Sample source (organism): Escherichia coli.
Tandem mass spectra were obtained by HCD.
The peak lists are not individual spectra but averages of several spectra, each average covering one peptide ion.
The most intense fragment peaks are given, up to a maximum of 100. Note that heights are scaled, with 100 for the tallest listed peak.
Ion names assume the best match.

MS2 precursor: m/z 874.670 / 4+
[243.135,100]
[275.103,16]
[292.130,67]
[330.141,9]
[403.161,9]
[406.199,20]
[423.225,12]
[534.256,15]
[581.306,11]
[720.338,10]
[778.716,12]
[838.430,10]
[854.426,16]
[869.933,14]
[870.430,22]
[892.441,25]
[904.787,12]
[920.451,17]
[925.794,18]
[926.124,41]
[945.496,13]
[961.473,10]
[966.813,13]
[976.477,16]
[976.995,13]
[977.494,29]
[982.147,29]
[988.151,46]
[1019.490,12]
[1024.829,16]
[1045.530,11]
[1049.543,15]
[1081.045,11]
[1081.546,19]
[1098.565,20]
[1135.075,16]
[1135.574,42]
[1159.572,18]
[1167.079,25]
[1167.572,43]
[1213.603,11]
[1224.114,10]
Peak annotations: 243.135 = b2, 292.130 = internal YQ, 330.141 = internal TNN, 406.199 = b3, 534.256 = b4, 581.306 = y5, 720.338 = b5, 778.716 = y22+++, 838.430 = y16-CH4SO++, 854.426 = y24+++, 870.430 = y16++, 892.441 = y25+++, 926.124 = y26+++, 945.496 = y18-CH4SO++, 977.494 = y18++, 988.151 = y27+++, 1049.543 = y20-CH4SO++, 1081.546 = y20++, 1098.565 = y10, 1135.574 = y22-CH4SO++, 1167.572 = y22++, 1213.603 = y11, 1224.114 = y23++
Proposed sequence: LEYQWTNNIGDAHTIGTRPDN(deam)GM(ox)LSLGVSYR
Est. probability: 0.85
Also possible: none of these - 0.15
Elemental formula: C151H231N43O51S | Calculated mass: 3494.6525 Da | Taxon: Escherichia coli | Residues the ladder does not order: L1-E2, G10-D11, A12-H13, T14-I15, G16-D20, G22-L26, G27-R31